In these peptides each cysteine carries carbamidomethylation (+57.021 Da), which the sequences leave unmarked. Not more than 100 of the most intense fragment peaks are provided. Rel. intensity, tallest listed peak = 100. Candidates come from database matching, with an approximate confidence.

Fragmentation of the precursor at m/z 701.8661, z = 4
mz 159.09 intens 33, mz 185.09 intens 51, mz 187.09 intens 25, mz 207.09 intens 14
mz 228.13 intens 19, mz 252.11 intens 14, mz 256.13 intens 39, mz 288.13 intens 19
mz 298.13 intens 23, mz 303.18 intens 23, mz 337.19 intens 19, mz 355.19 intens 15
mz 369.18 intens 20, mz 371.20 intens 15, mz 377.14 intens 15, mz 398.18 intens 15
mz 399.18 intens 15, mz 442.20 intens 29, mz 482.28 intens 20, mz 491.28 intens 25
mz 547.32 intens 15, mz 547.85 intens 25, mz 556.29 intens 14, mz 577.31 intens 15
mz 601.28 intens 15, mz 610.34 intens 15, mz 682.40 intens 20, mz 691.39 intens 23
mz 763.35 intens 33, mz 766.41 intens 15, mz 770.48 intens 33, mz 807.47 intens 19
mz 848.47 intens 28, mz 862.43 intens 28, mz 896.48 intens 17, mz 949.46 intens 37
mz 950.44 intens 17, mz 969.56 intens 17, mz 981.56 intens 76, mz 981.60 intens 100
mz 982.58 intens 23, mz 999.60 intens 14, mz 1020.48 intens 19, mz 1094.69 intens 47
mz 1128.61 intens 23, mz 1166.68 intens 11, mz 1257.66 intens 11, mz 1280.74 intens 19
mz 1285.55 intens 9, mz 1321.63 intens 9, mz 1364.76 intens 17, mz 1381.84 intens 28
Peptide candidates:
- (+42.01)-AAAEGPVGDGELWQTWLPNHVVFLR, 90%
Calculated monoisotopic mass: 2803.4082 Da; Share of listed intensity explained: 31%; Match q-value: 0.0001; Protein match: Nuclear pore complex protein Nup88 (NUP88, Q99567); Protein positions: 2-26; Measured neutral mass: 2803.435 Da
Assignments: 770.48 y6; 981.56 y8; 491.28 y8^2; 1280.74 y10; 691.39 y11^2; 848.47 y13^2; 185.09 b2; 256.13 b3; 1364.76 y11-NH3; 896.48 y14-NH3^2; 369.18 int(PVGD); 159.09 imm. W

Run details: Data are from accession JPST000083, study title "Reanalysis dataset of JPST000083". The sample was obtained from Homo sapiens. Enzymatic digestion was performed using trypsin. Which instrument? TripleTOF 5600.